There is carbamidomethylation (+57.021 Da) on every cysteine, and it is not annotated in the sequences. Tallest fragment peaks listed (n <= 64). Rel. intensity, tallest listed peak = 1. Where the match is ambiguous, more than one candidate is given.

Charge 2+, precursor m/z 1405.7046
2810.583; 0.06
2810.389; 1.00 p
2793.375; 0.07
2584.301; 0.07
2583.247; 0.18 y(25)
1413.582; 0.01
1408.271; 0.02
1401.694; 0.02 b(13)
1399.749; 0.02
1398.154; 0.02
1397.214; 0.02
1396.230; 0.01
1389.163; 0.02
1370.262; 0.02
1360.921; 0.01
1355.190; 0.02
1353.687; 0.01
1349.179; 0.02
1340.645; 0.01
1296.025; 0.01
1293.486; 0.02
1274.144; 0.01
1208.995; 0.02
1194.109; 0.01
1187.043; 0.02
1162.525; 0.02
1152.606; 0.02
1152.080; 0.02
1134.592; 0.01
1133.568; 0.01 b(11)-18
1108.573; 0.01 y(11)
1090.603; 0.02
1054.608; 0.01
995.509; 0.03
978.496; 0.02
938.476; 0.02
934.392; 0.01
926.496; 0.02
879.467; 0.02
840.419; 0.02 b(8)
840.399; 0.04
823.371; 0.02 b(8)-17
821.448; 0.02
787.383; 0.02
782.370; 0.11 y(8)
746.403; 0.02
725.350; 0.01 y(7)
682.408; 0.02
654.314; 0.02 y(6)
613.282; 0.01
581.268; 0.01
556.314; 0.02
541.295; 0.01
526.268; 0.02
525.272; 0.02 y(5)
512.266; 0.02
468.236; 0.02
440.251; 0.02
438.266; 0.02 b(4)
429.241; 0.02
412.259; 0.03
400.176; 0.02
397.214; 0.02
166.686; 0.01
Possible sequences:
#1 NLPLADTDPLTYSGMLNLVGAEGYTGK - strong
Mods: none
Chemical formula: C124H196N30O42S
Theoretical neutral mass: 2809.3844 Da
Precursor mass error: +3.6 ppm
Explained intensity: 57%
Cleavages seen: 9 of 26
Protein: N5-carboxyaminoimidazole ribonucleotide synthase (purK, A0A3M7LAE3)
Position in protein: 284-310
Residues whose order the peaks leave open: N1-L2, P3-L4, A5-D8, P9-S13, G14-L16, N17-V19, G23-K27

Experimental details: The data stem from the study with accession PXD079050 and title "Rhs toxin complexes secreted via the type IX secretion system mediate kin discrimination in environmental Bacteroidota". Species sampled: Chryseobacterium nematophagum. Recorded for this sample: material: culture supernatant (secreted proteins); time: overnight culture; extract: TCA precipitation. Digest: trypsin. Instrument = timsTOF HT.